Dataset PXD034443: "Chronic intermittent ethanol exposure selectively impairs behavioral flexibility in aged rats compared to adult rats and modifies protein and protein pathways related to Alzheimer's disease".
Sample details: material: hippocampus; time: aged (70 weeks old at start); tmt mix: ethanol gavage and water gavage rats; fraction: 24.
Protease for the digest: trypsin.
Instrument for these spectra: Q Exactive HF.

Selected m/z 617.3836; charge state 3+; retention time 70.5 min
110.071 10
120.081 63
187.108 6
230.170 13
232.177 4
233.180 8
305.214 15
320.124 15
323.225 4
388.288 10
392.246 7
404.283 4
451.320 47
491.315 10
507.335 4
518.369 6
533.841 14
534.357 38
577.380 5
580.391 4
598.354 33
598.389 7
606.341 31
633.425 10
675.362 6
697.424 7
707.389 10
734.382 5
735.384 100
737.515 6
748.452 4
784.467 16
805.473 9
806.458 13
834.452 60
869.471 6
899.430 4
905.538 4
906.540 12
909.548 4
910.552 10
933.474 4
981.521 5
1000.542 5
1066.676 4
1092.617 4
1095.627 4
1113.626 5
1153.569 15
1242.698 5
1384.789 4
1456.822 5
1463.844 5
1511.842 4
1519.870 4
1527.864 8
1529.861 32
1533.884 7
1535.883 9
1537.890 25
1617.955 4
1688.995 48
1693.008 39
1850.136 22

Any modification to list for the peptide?
Reportable modification: yes; a TMTpro tag on the N-terminus, a TMTpro tag on K1 and a TMTpro tag on K7.

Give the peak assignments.
120.081 is immonium F, 305.214 is whole tag, 451.320 is y1, 533.841 is b4++, 598.389 is y2, 737.515 is b1, 784.467 is y3, 1000.542 is y5, 1066.676 is b4, 1113.626 is y6, 1850.136 is precursor

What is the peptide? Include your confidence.
1. (tmtpro)-K(tmtpro)LTDWFK(tmtpro) (prob. 99%)

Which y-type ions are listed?
y1, y2, y3, y5 and y6.

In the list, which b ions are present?
b1 and b4.

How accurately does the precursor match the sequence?
With a calculated m/z of 617.3834, the error comes to +0.3 ppm.

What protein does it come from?
Stalled ribosome sensor GCN1 (Gcn1, F1LRI5), residues 424 to 430; number of other genes with the same peptide: 1.